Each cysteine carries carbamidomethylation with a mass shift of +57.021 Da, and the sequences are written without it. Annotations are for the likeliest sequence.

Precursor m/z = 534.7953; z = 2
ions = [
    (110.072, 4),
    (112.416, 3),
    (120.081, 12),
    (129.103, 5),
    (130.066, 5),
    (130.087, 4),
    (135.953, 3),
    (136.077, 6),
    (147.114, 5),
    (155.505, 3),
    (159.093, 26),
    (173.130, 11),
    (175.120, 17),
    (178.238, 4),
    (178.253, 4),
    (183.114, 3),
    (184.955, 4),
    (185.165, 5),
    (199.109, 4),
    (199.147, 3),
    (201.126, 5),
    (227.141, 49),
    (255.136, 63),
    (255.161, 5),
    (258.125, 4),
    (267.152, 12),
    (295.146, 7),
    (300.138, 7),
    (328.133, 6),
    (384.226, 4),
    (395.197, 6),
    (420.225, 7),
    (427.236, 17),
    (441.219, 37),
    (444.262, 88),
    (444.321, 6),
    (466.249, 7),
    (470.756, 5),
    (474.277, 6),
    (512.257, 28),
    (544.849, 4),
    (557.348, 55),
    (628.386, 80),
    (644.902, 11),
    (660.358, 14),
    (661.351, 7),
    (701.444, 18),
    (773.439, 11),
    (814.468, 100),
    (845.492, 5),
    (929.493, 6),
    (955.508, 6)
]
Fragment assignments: 159.093 -> W immonium | 175.120 -> y1 | 199.109 -> internal PT | 227.141 -> a2 | 255.136 -> b2 | 258.125 -> internal WA | 427.236 -> y4-17 | 441.219 -> b3 | 444.262 -> y4 | 512.257 -> b4 | 557.348 -> y5 | 628.386 -> y6 | 814.468 -> y7 | 929.493 -> y8
Possible identities:
* (+26.02)-LDWALPTAR, probability 0.90
Modified residues: an acetaldehyde adduct on the N-terminus; Calculated mass: 1067.5764 Da; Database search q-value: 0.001; From protein: Probable voltage-dependent anion-selective channel (vdac-1, Q21752); Protein positions: 117-125; Order not fixed by the main ion series: P6-A8

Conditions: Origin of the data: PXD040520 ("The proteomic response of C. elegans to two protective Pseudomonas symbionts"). Organism: Caenorhabditis elegans. Recorded for this sample: material: whole body; genotype: wild type; treatment: Pseudomonas lurida MYb11; time: 12 h post L4 (young adult); medium: peptone-free medium plates. Proteins were digested with trypsin. Acquisition details: instrument Orbitrap Fusion Lumos, fragmentation HCD.